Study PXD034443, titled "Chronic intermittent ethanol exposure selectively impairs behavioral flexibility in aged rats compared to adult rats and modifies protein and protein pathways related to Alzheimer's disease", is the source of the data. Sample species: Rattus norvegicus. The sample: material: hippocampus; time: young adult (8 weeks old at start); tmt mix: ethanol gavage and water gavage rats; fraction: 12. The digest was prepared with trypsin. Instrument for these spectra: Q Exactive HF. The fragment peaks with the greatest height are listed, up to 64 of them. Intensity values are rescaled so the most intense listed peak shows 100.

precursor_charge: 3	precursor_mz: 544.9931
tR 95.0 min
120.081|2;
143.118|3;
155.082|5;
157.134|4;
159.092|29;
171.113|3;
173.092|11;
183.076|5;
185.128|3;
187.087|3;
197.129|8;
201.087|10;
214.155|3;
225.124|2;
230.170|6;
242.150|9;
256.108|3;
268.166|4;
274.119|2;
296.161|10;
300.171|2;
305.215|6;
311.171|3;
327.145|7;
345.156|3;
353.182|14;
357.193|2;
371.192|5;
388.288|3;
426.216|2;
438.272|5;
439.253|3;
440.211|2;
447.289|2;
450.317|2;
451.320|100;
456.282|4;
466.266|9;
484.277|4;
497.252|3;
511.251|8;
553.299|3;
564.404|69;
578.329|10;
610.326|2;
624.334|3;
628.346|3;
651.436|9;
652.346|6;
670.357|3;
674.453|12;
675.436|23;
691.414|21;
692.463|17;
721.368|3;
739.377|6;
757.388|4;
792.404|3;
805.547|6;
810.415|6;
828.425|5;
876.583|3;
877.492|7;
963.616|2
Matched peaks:
* 143.118 = internal-LG-CO
* 157.134 = internal-AL-CO
* 159.092 = imm. W
* 171.113 = internal-LG
* 173.092 = a2
* 183.076 = b2-H2O
* 185.128 = internal-AL
* 201.087 = b2
* 214.155 = internal-LQ-CO
* 242.150 = internal-LQ
* 256.108 = internal-WS-H2O
* 274.119 = internal-WS
* 296.161 = b3-H2O
* 300.171 = internal-LW
* 305.215 = intact tag
* 327.145 = internal-WSA-H2O
* 345.156 = internal-WSA
* 353.182 = b4-H2O
* 357.193 = internal-GLW
* 371.192 = b4
* 451.320 = y1
* 456.282 = a5
* 466.266 = b5-H2O
* 484.277 = b5
* 564.404 = y2
* 652.346 = b6-H2O
* 670.357 = b6
* 674.453 = y3-H2O
* 675.436 = y3-NH3
* 692.463 = y3
* 739.377 = b7-H2O
* 757.388 = b7
* 805.547 = y4
* 810.415 = b8-H2O
* 828.425 = b8
* 876.583 = y5
* 963.616 = y6
Suggested sequence: EALGLWSALQLK[TMTpro] - very high
Molecular formula: C70[13C]7H126N16[15N]2O20
Share of listed intensity explained: 76%
Observed mass: 1631.957 Da